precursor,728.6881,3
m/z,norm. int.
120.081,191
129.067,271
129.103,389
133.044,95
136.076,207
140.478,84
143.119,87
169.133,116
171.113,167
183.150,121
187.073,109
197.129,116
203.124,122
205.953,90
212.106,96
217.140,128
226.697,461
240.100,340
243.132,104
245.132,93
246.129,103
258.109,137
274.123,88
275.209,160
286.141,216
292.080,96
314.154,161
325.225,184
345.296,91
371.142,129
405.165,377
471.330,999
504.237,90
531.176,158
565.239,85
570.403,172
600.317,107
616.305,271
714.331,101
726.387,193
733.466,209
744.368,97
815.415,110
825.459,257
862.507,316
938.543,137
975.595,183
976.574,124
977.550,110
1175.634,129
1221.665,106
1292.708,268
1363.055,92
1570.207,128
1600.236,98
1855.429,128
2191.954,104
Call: EQMC[Carbamidomethyl]LMVADMLEYVPVKK
Match confidence: near certain
Formula: C95H158N22O28S4
Matched intensity: 48%
Bonds covered: 9 of 17
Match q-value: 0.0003
Species: Homo sapiens
Order not shown by the fragments: E1-Q2, M3-V7, D9-M10, P15-V16
Labelled peaks:
m/z 471.330: y4
m/z 129.103: y1-H2O
m/z 405.165: int. MC[Carbamidomethyl]L
m/z 240.100: b2-H2O
m/z 862.507: y7
m/z 1292.708: y11
m/z 286.141: int. VAD
m/z 733.466: y6
m/z 136.076: Imm-Y
m/z 325.225: int. PVK
m/z 975.595: y8
m/z 570.403: y5
m/z 275.209: y2
m/z 531.176: b4-H2O
m/z 258.109: b2
m/z 371.142: b3-H2O
m/z 1221.665: y10
m/z 133.044: Imm-C(cam)
m/z 504.237: int. C[Carbamidomethyl]LMV

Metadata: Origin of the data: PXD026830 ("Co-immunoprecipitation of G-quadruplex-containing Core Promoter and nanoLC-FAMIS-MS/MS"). Sampled organism(s): Homo sapiens. Sample conditions: strain: HEK293T; material: nuclear extract; extract: pull-down with biotinylated G4-containing core promoter DNA; treatment: vehicle (DMSO). Peptides were generated by digestion with trypsin. Data were collected with HCD fragmentation on Orbitrap Exploris 480.